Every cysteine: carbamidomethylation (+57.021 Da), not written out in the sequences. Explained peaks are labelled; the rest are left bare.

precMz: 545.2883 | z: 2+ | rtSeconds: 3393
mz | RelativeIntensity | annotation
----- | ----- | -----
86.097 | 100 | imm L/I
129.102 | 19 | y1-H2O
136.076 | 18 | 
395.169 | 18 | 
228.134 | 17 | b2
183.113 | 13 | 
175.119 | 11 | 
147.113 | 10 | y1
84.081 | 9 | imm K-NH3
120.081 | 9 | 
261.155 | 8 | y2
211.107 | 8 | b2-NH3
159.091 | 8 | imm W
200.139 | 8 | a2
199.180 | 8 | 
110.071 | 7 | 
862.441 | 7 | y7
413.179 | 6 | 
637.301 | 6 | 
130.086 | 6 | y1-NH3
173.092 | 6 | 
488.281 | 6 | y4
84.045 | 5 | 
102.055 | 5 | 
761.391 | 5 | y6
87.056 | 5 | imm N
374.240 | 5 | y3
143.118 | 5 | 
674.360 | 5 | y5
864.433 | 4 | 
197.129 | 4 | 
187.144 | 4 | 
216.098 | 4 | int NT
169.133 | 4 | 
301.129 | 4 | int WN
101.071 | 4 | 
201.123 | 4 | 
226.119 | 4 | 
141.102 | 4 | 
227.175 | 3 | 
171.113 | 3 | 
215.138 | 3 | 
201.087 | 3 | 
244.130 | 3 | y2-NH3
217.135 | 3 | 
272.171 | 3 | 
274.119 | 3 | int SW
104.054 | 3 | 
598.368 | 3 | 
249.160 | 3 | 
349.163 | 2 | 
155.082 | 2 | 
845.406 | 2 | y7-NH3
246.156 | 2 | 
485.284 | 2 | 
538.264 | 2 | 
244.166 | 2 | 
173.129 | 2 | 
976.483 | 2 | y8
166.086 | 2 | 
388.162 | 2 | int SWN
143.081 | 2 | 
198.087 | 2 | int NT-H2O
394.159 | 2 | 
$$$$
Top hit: LNTSWNLNK (0.99)
Mass error: +0.5 ppm | Share of listed intensity explained: 56% | Bonds covered: 8 of 8 | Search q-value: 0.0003 | Observed mass: 1088.562 Da

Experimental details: Recorded for this sample: organism: human gut metagenome; material: feces. Digestion of the proteins employed trypsin. Instrument: Q Exactive HF.